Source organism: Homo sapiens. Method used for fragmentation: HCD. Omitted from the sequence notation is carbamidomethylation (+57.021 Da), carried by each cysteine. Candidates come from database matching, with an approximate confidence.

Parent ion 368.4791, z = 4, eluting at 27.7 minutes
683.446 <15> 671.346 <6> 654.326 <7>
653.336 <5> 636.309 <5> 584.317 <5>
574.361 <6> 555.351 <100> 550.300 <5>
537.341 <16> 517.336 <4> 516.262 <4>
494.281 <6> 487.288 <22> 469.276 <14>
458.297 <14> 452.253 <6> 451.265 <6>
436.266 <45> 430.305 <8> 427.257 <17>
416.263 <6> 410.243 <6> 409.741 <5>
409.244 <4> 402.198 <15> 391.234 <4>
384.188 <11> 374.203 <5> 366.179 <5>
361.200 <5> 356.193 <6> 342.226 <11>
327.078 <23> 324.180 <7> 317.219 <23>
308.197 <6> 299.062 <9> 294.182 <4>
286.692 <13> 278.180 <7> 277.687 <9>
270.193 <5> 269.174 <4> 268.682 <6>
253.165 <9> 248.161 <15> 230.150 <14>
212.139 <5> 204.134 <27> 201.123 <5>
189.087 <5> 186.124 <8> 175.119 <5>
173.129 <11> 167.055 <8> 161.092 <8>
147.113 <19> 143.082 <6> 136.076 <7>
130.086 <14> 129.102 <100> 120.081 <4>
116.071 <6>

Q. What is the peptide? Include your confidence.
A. LKGTSISTKPPLTK (confidence 99%)

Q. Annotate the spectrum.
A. 129.102 (y1-H2O), 555.351 (y5), 436.266 (y8 2+), 487.288 (b5), 147.113 (y1), 427.257 (y8-H2O 2+), 537.341 (y5-H2O), 683.446 (y6), 248.161 (y2), 230.150 (y2-H2O), 458.297 (y4), 469.276 (b5-H2O), 130.086 (y1-NH3), 173.129 (SI-CO internal), 342.226 (y6 2+), 186.124 (KG internal), 161.092 (TS-CO internal), 278.180 (y5 2+), 308.197 (PPL internal), 116.071 (y2-NH3 2+), 189.087 (TS internal), 374.203 (KGTS internal), 201.123 (SI internal), 409.244 (PPLT internal), 269.174 (y5-H2O 2+)